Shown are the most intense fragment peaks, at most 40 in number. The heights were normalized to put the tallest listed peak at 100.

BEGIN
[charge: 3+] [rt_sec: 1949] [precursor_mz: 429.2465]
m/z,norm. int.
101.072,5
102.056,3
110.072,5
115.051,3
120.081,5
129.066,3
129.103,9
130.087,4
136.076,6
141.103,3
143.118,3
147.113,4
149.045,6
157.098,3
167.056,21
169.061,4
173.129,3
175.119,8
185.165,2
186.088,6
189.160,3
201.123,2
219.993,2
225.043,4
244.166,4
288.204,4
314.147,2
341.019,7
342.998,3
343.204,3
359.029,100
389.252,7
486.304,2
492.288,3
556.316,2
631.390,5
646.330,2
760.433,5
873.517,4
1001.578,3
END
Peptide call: VGQQLEK(gg)TLR (99%)
Error: +2.1 ppm
Backbone bonds with an ion: 8 of 9
Protein match: Sorting nexin-33 (SNX33, Q8WV41)
Protein positions: 560-569
Taxon: Homo sapiens
Observed mass: 1284.718 Da
Residues whose order the peaks leave open: V1-G2
Ion assignments: 175.119: y1 | 288.204: y2 | 389.252: y3 | 631.390: y4 | 760.433: y5 | 873.517: y6 | 1001.578: y7 | 157.098: b2 | 556.316: b9^2 | 492.288: y7-H2O^2 | 129.103: a2 | 101.072: imm Q | 102.056: imm E

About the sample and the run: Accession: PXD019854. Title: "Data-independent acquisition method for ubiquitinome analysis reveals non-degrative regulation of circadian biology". Organism(s): Homo sapiens. Recorded for this sample: strain: U2OS; material: cells; treatment: MG132 (proteasome inhibitor); dose: 10 µM; time: 4 h; medium: DMEM with 10% fetal bovine serum; extract: diGly (K-ε-GG) antibody enrichment; fraction: pool P1. Enzyme: trypsin. Instrument = Q Exactive; fragmentation = HCD.